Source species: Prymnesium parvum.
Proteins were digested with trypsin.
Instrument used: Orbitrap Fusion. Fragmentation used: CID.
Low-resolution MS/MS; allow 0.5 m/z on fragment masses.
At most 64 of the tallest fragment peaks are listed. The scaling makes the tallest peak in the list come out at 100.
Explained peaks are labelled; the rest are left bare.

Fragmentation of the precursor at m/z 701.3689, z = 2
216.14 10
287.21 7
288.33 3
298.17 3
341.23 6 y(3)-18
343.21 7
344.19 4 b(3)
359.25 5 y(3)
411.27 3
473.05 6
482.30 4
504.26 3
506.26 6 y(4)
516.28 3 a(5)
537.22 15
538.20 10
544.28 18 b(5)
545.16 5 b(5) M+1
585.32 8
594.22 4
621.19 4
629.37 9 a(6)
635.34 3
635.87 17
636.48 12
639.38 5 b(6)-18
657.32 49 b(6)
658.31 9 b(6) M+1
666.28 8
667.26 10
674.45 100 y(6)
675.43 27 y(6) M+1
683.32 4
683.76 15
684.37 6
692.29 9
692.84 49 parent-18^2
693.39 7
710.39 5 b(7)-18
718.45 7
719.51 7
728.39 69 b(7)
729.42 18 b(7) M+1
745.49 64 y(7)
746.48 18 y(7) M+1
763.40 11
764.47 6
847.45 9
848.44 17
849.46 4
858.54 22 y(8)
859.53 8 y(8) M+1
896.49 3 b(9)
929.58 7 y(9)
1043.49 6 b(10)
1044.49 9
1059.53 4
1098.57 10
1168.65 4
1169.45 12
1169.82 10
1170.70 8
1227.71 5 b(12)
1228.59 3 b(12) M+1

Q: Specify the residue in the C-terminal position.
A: It is arginine (R).

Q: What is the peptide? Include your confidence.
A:
1) DVEEALAPAFAIR - 99%